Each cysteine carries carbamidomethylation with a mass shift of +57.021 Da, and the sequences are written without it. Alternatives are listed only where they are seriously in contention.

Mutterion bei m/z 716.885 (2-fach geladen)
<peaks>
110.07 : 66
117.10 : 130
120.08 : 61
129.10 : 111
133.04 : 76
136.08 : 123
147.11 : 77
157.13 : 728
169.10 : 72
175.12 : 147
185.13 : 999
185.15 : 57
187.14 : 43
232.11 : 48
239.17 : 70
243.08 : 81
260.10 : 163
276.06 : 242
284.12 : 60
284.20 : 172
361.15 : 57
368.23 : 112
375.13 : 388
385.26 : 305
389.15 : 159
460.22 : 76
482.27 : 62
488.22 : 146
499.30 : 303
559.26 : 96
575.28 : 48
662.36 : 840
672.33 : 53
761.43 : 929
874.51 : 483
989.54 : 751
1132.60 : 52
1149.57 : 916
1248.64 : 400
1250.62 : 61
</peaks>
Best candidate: AIVCDIVYNPIR
Estimated confidence: confident, 99%
Also possible: none found
Modifications: only the fixed ones | Monoisotopic mass: 1431.7544 Da | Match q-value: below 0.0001 | Precursor neutral mass: 1431.755 Da | Residues whose order the peaks leave open: A1-I2, P10-I11
Marked peaks: 133.04 Imm-C(cam) | 136.08 Imm-Y | 157.13 a2 | 175.12 y1 | 185.13 b2 | 232.11 VC-CO internal | 260.10 VC internal | 276.06 CD internal | 284.20 b3 | 368.23 y3-NH3 | 375.13 VCD internal | 385.26 y3 | 389.15 CDI internal | 482.27 y4-NH3 | 488.22 IVCD internal | 499.30 y4 | 559.26 b5 | 575.28 y9²⁺ | 662.36 y5 | 672.33 b6 | 761.43 y6 | 874.51 y7 | 989.54 y8 | 1149.57 y9 | 1248.64 y10

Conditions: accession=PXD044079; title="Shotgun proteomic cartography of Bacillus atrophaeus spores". The specimen is from Bacillus atrophaeus ATCC 9372. Sample details: strain: ATCC 9372; material: spores; extract: SDS-PAGE single band, trypsin digest. Proteolysis was carried out with trypsin. MS used: Q Exactive HF.